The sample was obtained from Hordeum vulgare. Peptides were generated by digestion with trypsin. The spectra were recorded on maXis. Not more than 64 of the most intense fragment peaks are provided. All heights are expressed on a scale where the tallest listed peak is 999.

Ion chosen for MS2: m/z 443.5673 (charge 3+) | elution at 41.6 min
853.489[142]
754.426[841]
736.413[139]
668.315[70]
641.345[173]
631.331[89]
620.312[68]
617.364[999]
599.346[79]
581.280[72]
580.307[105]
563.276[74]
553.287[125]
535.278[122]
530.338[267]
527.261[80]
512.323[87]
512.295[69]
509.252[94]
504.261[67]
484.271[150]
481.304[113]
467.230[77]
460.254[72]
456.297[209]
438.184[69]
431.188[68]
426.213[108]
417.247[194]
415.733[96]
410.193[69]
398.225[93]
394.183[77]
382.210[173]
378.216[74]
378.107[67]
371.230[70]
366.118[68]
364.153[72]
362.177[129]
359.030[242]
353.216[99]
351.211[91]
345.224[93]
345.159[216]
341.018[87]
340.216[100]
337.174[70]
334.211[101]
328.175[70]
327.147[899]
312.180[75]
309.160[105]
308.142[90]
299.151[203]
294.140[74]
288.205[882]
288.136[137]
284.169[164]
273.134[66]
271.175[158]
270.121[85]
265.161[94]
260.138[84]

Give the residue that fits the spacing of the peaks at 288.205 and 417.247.
The gap equals 129.042 and corresponds to glutamate (E), which has a residue mass of 129.043.

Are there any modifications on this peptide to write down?
No, there is none to report.

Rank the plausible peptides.
1. MGTWVHSIELR, almost certain, 99%

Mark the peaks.
288.205 y2, 417.247 y3, 530.338 y4, 617.364 y5, 754.426 y6, 853.489 y7, 271.175 y2-NH3, 512.323 y4-H2O, 599.346 y5-H2O, 736.413 y6-H2O, 327.147 int GTW-H2O, 345.159 int GTW, 467.230 int HSIE

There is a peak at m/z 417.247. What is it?
The identity of the m/z 417.247 peak is y3: the last 3 residues (ELR), charge 1+.

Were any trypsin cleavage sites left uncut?
Missed sites: 0.